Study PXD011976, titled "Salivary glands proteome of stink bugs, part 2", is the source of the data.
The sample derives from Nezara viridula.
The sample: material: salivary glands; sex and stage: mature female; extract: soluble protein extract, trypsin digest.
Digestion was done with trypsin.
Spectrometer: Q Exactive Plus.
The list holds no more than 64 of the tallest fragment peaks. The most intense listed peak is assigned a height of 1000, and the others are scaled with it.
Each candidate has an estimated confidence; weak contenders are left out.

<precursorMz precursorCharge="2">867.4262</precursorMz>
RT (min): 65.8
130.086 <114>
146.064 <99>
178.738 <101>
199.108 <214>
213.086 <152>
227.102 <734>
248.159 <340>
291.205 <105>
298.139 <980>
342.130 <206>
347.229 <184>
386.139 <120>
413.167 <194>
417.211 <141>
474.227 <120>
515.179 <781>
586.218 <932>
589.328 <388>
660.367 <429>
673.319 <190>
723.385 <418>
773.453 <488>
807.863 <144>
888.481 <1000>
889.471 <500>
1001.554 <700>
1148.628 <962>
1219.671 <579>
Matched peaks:
* 130.086 = y1-NH3
* 146.064 = a1
* 199.108 = PE-CO internal
* 213.086 = DP internal
* 227.102 = PE internal
* 248.159 = y2
* 298.139 = PEA internal
* 342.130 = DPE internal
* 347.229 = y3
* 386.139 = b3
* 413.167 = DPEA internal
* 515.179 = b4
* 586.218 = b5
* 589.328 = y5
* 660.367 = y6
* 673.319 = PEAFLD internal
* 723.385 = y13++
* 773.453 = y7
* 888.481 = y8
* 1001.554 = y9
* 1148.628 = y10
* 1219.671 = y11
ID: (+42.01)-MDPEAFLDLANQVTK
ID confidence: 99%
Alternative assignments: none close
Mods: acetylation on the N-terminus | Chemical formula: C76H120N18O26S | Calculated monoisotopic mass: 1732.8342 Da | Precursor mass error: +2.1 ppm | Matched intensity: 90% | From protein: Trimeric intracellular cation channel type B (NEZAVI_LOCUS3699, A0A9P0E641) | Location: 1-15 | Order taken from the database: M1-D2, N11-Q12, T14-K15